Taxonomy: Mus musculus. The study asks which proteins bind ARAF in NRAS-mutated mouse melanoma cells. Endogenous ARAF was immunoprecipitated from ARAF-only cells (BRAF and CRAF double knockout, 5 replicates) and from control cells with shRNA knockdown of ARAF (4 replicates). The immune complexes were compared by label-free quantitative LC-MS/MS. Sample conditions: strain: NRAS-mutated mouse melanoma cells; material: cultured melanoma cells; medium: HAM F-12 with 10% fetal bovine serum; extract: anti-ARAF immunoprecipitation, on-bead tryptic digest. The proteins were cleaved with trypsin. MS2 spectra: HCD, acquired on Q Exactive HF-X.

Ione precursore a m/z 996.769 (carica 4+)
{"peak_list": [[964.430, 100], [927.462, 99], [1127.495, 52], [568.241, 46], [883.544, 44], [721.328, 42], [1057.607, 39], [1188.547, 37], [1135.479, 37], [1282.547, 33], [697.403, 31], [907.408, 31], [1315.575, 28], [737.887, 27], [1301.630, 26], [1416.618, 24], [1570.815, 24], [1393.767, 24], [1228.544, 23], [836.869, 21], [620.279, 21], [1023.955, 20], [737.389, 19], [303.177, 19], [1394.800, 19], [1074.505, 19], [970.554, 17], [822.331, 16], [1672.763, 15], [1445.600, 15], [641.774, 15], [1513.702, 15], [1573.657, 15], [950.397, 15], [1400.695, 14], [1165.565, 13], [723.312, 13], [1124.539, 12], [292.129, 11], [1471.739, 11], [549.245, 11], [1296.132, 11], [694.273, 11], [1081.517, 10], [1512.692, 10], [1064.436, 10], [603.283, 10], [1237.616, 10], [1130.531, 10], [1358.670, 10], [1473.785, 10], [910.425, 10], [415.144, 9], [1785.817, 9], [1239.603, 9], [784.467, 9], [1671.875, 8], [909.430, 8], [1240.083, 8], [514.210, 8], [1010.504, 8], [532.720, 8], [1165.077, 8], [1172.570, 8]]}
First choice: FHQFLVSETESGNISRQEAVSMIPPLLLNVEPHHK
How sure: low
Alternatives: none
Measured neutral mass: 3983.047 Da
Marked peaks: 697.403 y12 2+, 1130.531 b20 2+, 1165.077 b21-H2O 2+, 1165.565 b21-NH3 2+, 1239.603 b22 2+, 1296.132 b23 2+